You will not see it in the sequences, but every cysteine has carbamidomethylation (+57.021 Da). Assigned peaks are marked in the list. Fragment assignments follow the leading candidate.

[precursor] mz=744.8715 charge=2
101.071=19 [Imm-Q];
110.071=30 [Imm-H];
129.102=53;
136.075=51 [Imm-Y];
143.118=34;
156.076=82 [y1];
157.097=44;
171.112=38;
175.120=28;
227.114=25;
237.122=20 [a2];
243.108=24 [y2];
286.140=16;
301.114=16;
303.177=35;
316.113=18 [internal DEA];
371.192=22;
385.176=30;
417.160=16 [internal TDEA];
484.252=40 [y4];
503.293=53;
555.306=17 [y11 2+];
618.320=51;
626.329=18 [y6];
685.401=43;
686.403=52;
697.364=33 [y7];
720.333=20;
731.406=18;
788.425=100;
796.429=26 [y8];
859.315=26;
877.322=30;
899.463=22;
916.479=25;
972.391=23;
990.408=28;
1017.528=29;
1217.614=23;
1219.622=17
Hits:
#1 YTDEALVAAAQLSH (confidence 0.99)
Formula: C65H101N17O23; Calculated monoisotopic mass: 1487.7256 Da; Intensity explained: 30%; Bonds covered: 7 of 13; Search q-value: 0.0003; Measured neutral mass: 1487.728 Da; Residues whose order the peaks leave open: Y1-D3, E4-L6, Q11-L12

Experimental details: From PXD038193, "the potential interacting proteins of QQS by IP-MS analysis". The specimen is from Arabidopsis thaliana. The sample: material: anthers; time: flower stage 12-15; genotype: wild type; extract: anti-FLAG immunoprecipitation. Protease: trypsin. The mass spectrometer used was LTQ, with HCD as the fragmentation method.